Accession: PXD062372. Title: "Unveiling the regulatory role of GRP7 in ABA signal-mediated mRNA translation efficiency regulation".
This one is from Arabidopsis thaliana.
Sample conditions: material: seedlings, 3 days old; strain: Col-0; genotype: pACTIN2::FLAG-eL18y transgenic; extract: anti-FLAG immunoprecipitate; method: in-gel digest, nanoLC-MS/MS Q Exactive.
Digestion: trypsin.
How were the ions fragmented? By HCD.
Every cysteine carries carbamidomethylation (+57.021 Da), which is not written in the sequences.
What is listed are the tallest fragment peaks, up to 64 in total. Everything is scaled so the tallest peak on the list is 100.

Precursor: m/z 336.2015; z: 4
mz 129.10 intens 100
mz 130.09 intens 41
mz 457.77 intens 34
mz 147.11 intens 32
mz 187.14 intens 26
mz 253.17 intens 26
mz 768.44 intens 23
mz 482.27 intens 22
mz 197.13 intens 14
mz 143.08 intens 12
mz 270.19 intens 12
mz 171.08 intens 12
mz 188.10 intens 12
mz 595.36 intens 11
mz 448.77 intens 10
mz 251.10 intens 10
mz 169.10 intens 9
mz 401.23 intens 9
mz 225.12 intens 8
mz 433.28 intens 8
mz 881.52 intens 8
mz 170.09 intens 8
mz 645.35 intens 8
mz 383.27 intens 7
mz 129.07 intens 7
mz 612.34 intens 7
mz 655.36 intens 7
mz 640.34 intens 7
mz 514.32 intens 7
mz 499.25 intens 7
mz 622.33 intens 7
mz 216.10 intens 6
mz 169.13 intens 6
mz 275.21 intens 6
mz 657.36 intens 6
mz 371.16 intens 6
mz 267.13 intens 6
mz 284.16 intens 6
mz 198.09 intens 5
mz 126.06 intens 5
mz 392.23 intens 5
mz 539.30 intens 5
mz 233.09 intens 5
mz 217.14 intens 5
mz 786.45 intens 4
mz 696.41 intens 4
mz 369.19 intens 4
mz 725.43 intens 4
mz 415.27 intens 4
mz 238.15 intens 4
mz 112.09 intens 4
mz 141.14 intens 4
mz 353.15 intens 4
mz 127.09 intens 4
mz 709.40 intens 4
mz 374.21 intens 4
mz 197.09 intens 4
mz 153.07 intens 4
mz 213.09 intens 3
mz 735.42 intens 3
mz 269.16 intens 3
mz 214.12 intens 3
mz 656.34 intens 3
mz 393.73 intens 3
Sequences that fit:
  VNTLIRPDGTKK (0.99)
Modified residues: none; Chemical formula: C58H104N18O18; Share of listed intensity explained: 49%; Precursor neutral mass: 1340.777 Da
Annotation: 112.09 (imm R-NH3), 129.10 (y1-H2O+), 130.09 (y1-NH3+), 147.11 (y1+), 197.09 (b2-NH3+), 214.12 (b2+), 217.14 (y4++), 275.21 (y2+), 369.19 (int. RPD), 371.16 (int. PDGT), 383.27 (int. LIR), 392.23 (y7-H2O++), 401.23 (y7++), 415.27 (y4-H2O+), 433.28 (y4+), 448.77 (y8-H2O++), 457.77 (y8++), 482.27 (int. IRPD), 499.25 (int. PDGTK), 514.32 (y9++), 645.35 (y6+)